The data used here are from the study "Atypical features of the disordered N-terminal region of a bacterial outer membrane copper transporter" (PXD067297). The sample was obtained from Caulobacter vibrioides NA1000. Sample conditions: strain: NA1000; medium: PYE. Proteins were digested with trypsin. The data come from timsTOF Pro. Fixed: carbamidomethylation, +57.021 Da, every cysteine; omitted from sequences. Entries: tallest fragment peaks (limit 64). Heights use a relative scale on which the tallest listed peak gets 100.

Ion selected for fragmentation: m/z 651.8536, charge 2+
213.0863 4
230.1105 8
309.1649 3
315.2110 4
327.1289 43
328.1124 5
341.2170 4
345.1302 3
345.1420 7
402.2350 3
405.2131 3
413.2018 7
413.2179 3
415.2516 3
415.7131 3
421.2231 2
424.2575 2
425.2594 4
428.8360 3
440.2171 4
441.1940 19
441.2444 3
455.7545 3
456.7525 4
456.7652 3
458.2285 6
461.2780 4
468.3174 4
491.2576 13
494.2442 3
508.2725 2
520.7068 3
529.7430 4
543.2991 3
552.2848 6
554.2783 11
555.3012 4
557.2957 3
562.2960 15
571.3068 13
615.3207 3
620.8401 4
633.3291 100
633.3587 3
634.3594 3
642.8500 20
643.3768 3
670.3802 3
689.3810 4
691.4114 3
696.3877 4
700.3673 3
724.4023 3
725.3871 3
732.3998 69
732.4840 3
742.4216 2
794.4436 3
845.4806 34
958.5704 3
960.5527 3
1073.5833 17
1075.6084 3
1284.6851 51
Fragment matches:
* 491.26 = y5
* 562.30 = y6 +A
* 633.33 = y7 +A
* 732.40 = y8 +V
* 845.48 = y9 +L
* 958.57 = y10 +L
* 1073.58 = y11 +D
* 230.11 = b2 +QT
* 345.14 = b3 +D
* 458.23 = b4 +L
* 571.31 = b5 +L
* 670.38 = b6 +V
* 615.32 = y7-H2O
* 213.09 = b2-NH3
* 327.13 = b3-H2O
* 328.11 = b3-NH3
* 440.22 = b4-H2O
* 441.19 = b4-NH3
* 554.28 = b5-NH3
* 794.44 = b8-H2O
* 642.85 = precursor-H2O^2
Plausible peptides:
1. QTDLLVAAASTGR 0.99
Modifications: none
Elemental formula: C54H95N17O20
Monoisotopic mass: 1301.6939 Da
Share of listed intensity explained: 68%
Bond coverage: 7 of 12
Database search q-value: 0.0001
Source protein: 2-dehydro-3-deoxyphosphooctonate aldolase (kdsA, B8H5A9)
Location: 133-145
Precursor neutral mass: 1301.693 Da
Order not fixed by the main ion series: Q1-T2, A9-R13